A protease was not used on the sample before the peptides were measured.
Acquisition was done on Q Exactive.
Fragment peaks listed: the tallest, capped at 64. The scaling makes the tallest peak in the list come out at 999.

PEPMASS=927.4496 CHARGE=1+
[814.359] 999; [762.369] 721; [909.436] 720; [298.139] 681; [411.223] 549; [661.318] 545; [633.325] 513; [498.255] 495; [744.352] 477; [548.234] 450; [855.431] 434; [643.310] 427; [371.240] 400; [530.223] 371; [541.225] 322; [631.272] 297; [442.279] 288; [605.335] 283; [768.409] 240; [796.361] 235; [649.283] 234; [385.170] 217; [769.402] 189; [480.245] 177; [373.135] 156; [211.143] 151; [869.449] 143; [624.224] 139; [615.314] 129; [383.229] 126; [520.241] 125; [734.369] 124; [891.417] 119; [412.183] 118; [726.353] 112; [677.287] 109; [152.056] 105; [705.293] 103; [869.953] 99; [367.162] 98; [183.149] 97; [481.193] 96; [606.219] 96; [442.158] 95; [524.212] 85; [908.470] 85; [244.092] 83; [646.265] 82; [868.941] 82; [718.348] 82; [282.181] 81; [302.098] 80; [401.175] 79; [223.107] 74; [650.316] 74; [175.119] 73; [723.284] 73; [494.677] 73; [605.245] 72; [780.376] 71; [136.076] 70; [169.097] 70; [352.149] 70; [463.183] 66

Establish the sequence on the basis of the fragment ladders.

The neutral mass is 926.442 Da for the 1+ precursor at m/z 927.4496.

b series, reading in from the N-terminus, initial value a proton (1.007):
b2 211.143: +210.136 = a gap consistent with L/I + P
b3 282.181: +71.038 = A
b4 411.223: +129.042 = E
b5 498.255: +87.032 = S
b6 661.318: +163.063 = Y
b7 762.369: +101.051 = T
(MH+ - H2O) less the final b ion: 147.07 = F

So far the sequence reads (210.136 Da)AESYTF, with masses in place of the unread parts.

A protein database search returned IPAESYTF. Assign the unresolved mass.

- IP: calculated 210.137, observed 210.136
The peptide's calculated mass is 926.439 Da.

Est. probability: 99%
Peak identities: y5 at 646.27, y7 at 814.36, b2 at 211.14, b3 at 282.18, b4 at 411.22, b5 at 498.26, b6 at 661.32, b7 at 762.37, b5-H2O at 480.25, b6-H2O at 643.31, b7-H2O at 744.35, a2 at 183.15, a4 at 383.23, a6 at 633.33, a7 at 734.37, precursor-H2O at 909.44, int. PA at 169.10, int. PAE at 298.14, int. SYT at 352.15, int. PAES at 385.17, int. ESYT at 481.19, int. PAESY at 548.23, int. PAESYT at 649.28, immonium Y at 136.08